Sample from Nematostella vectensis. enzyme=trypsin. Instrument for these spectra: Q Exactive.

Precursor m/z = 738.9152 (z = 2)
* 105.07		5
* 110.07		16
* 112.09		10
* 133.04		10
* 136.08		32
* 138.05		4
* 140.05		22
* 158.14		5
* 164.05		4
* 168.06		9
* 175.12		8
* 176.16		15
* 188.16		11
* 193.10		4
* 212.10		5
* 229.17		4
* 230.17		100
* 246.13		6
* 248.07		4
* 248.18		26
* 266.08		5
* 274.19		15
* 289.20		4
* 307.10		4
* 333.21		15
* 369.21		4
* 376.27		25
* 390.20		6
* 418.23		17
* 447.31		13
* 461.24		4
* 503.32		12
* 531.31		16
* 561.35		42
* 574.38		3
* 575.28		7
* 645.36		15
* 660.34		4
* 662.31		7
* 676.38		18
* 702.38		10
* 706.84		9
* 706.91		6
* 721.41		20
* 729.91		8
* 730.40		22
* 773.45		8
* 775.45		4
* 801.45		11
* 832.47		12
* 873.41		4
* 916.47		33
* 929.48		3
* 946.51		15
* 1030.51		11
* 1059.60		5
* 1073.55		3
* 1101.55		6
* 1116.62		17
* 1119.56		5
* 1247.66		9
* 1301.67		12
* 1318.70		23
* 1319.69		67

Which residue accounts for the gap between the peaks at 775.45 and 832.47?
A residue mass of 57.02, that of glycine (G), matches the observed gap of 57.02.

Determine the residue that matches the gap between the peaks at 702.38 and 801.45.
Here the gap is 99.07, a match for valine (V) with its residue mass of 99.07.

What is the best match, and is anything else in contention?
* (+229.16)-MGLNGVDNAK(+229.16) (prob. 0.99)

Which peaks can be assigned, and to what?
tag ion at 230.17, a1 at 333.21, y1 at 376.27, b2 at 418.23, y2 at 447.31, a3 at 503.32, b3 at 531.31, y3 at 561.35, b4 at 645.36, y4 at 676.38, b5 at 702.38, precursor-H2O²⁺ at 729.91, precursor-NH3²⁺ at 730.40, a6 at 773.45, y5 at 775.45, b6 at 801.45, y6 at 832.47, b7 at 916.47, y7-NH3 at 929.48, y7 at 946.51, b8 at 1030.51, y8 at 1059.60, a9 at 1073.55, b9 at 1101.55, y9 at 1116.62

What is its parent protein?
Acyl-coenzyme A oxidase (NEMVEDRAFT_v1g86003, A7RLE0), residues 213 to 222; the same sequence is also encoded elsewhere (other genes: 1).

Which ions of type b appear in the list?
b2, b3, b4, b5, b6, b7, b8 and b9.

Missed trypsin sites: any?
None were missed.